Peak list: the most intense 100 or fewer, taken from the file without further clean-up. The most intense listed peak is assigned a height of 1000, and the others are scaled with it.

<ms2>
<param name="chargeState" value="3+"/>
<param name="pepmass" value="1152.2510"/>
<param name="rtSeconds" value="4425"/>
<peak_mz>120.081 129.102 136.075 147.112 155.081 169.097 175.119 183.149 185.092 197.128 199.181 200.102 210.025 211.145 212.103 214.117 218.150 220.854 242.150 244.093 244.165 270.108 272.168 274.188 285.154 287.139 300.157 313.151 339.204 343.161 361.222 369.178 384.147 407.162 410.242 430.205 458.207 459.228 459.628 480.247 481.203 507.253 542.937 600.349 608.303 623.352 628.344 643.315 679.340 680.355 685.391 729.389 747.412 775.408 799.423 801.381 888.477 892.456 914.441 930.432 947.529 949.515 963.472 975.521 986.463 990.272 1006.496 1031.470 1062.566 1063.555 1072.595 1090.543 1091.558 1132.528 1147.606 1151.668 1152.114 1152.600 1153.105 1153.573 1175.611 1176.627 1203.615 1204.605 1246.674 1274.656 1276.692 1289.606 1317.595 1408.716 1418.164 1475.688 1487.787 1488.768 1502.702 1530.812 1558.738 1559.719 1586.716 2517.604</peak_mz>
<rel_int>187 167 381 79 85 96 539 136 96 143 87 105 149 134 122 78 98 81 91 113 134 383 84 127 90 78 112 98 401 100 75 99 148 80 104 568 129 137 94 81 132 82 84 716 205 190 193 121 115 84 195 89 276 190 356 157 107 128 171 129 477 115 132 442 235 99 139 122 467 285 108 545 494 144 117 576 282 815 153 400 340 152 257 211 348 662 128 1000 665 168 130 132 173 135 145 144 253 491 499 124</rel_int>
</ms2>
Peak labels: 175.119 = y1, 274.188 = y2, 361.222 = y3, 600.349 = y6, 747.412 = y7, 947.529 = y9, 1062.566 = y10, 1246.674 = y12, 1530.812 = y15, 430.205 = b4, 643.315 = b7, 801.381 = b9, 930.432 = b10, 1031.470 = b11, 1132.528 = b12, 1317.595 = b14, 1586.716 = b17, 1203.615 = y24-H2O++, 313.151 = b7-H2O++, 1289.606 = b27-NH3++, 214.117 = internal GGV, 244.093 = internal ADG, 270.108 = internal PGD, 285.154 = internal ANV, 300.157 = internal AID, 339.204 = internal PLQ, 410.242 = internal PLQA, 480.247 = internal PGDPL, 608.303 = internal PGDPLQ, 623.352 = internal PLQANV, 120.081 = immonium F
Assignment: RSADGGVSAT(fo)TTANPGDPLQANVAIDSLFPAASVR - likely
Precursor neutral mass: 3453.731 Da

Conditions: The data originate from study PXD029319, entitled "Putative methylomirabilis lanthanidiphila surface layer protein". The sample was taken from Candidatus Methylomirabilis lanthanidiphila. Sample details: material: enriched S-layer patches from bioreactor enrichment culture; medium: nitrite mineral medium with methane; extract: S-layer enrichment (SDS boiling, ultracentrifugation). The protease here was trypsin. The data come from Q Exactive.